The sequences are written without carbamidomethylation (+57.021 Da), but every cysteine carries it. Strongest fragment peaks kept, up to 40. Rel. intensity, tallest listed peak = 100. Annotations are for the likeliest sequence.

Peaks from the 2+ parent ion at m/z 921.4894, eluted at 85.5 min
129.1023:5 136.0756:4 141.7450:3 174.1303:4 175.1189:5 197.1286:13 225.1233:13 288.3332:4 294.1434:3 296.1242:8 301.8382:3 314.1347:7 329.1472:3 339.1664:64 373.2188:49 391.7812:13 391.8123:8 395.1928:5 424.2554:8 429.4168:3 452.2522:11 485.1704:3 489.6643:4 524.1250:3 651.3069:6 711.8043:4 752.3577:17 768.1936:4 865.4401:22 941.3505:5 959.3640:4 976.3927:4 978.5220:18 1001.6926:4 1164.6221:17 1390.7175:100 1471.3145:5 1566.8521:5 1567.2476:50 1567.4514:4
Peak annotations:
175.1189,y1
373.2188,y3
651.3069,y5
752.3577,y6
865.4401,y7
978.5220,y8
1164.6221,y10
1390.7175,y12
225.1233,b2
339.1664,b3
452.2522,b4
197.1286,a2
424.2554,a4
296.1242,internal PES-H2O
314.1347,internal PES
136.0756,imm(Y)
Proposed sequence: [-17.0265]-QINLPESVLLTYDPTR
Confidence in the match: 99%
Other candidates: none in contention
Intensity explained: 71% | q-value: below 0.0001 | Observed mass: 1840.964 Da | Residues whose order the peaks leave open: Q1-I2, P5-E6, S7-V8, Y12-D13, P14-T15

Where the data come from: Taxon: Schistosoma mansoni. The sample: material: esophageal fragment; time: adult, 45 days after mouse infection. Protein cleavage by trypsin.